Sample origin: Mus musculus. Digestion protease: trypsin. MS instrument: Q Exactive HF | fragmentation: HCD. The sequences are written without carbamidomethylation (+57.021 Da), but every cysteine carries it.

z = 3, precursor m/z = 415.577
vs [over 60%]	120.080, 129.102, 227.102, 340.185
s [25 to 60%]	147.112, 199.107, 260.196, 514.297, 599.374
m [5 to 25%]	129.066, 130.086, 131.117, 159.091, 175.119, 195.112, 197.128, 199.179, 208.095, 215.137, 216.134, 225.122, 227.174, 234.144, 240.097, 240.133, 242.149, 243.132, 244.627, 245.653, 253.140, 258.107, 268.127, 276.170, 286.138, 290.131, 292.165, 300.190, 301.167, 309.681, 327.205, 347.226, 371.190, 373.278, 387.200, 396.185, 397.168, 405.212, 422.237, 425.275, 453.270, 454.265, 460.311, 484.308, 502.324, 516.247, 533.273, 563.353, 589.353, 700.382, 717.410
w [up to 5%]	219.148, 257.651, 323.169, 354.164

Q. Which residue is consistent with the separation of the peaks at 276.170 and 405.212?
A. A difference of 129.042 is observed; it matches glutamate (E), residue mass 129.043.

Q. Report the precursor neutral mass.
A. In daltons, 1243.709, from (m/z − 1.00728) × 3.

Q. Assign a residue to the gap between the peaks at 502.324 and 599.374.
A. For a gap of 97.050, the match is proline (P), with residue mass 97.053.

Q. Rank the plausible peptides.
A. FKEQLPEILK (0.99)

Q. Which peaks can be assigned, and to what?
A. [(120.080, "imm. F"), (129.102, "y1-H2O"), (130.086, "y1-NH3"), (147.112, "y1"), (260.196, "y2"), (276.170, "b2"), (300.190, "y5++"), (340.185, "internal LPE"), (371.190, "internal EQL"), (373.278, "y3"), (387.200, "b3-H2O"), (405.212, "b3"), (453.270, "internal LPEI"), (484.308, "y4-H2O"), (502.324, "y4"), (516.247, "b4-NH3"), (533.273, "b4"), (599.374, "y5")]

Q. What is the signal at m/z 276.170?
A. What appears at m/z 276.170 is b2, namely the first 2 residues (FK), charge 1+.

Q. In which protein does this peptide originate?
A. Melanoma-associated antigen B4 (Mageb4, A2A9R3), residues 145 to 154.